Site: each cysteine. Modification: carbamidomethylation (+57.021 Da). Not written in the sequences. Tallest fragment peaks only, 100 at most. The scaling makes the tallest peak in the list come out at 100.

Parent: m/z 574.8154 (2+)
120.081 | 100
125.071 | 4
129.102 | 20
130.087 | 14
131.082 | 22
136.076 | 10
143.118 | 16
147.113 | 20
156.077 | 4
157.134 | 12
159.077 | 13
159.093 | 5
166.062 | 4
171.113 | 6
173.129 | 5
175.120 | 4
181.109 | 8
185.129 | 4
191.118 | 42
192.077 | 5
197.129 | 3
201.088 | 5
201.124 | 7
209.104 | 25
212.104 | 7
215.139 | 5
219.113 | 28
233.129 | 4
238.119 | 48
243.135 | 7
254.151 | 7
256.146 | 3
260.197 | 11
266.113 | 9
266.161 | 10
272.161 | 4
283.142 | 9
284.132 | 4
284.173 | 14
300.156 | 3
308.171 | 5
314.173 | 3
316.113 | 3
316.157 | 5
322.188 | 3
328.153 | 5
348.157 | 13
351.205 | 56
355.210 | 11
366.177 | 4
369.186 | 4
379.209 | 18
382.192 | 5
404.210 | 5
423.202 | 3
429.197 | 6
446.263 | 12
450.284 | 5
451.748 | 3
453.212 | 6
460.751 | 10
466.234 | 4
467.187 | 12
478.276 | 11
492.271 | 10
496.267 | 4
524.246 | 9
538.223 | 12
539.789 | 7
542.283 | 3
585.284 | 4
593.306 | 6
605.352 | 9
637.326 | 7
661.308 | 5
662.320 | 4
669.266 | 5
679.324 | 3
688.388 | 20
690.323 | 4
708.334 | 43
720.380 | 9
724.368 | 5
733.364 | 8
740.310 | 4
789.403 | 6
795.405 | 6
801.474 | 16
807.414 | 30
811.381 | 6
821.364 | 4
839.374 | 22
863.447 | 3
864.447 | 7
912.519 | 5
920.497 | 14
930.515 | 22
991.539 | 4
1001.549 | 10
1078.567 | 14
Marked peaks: {"147.11": "y1 +K", "260.20": "y2 +I", "446.26": "y4 +GE", "688.39": "y6 +LE", "801.47": "y7 +L", "930.52": "y8 +E", "1001.55": "y9 +A", "219.11": "b2 +FA", "348.16": "b3 +E", "129.10": "y1-H2O", "130.09": "y1-NH3", "492.27": "y9-H2O^2", "191.12": "a2", "300.16": "int. LEG", "314.17": "int. AEL", "316.11": "int. EGE", "429.20": "int. LEGE", "120.08": "immonium F"}
ID: FAELLEGEIK (0.99)
Elemental formula: C53H85N11O17; Theoretical neutral mass: 1147.6125 Da; Mass error: +3.3 ppm; Intensity explained: 32%; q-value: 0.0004; Observed mass: 1147.616 Da

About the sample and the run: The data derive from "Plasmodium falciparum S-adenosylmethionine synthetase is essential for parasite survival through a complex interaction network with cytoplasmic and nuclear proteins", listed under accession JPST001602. Recorded for this sample: organism: Plasmodium falciparum; strain: NF54; extract: streptavidin pull-down of biotinylated proteins; method: nanoLC-MS/MS Orbitrap Exploris 480 DDA positive mode. The peptides result from digestion with trypsin. Acquired with HCD fragmentation.